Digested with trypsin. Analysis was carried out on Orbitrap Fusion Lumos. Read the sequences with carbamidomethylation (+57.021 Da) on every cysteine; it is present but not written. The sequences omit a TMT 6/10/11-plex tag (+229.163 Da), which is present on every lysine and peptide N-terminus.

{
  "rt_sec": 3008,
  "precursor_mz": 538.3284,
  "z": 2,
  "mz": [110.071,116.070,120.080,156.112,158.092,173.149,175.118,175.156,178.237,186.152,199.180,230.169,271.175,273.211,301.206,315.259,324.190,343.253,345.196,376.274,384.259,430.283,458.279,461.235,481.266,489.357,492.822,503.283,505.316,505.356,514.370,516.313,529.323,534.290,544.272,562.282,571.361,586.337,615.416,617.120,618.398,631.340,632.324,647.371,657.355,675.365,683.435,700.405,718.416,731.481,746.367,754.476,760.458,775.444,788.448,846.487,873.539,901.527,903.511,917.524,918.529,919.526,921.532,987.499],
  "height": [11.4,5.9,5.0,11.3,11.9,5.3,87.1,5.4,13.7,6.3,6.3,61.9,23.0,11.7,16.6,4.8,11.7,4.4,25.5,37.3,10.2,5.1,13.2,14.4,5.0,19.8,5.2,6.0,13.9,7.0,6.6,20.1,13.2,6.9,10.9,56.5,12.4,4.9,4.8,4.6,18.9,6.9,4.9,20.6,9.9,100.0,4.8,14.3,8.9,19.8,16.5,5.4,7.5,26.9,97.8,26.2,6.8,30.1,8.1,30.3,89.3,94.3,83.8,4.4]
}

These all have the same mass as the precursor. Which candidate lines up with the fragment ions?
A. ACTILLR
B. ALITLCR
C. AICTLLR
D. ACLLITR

(A)

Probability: 0.99
Identified fragments: y1 (175.118) | y4 (514.370) | y5 (615.416) | y6 (775.444) | b1 (301.206) | b2 (461.235) | b3 (562.282) | b4 (675.365) | b5 (788.448) | b6 (901.527) | y1-NH3 (158.092) | y2-NH3 (271.175) | y3-NH3 (384.259) | b3-H2O (544.272) | b4-H2O (657.355) | a1 (273.211) | a3 (534.290) | a4 (647.371) | a5 (760.458) | a6 (873.539) | p-H2O 2+ (529.323) | tag ion (230.169)
Apparently also in the isolation window: LCENIAGHLK/3 at m/z 538.31, with y1 (376.274) | y2 (489.357) | b2 (503.283) | b3 (632.324) | y4 (683.435) | b4 (746.367) | y5 (754.476)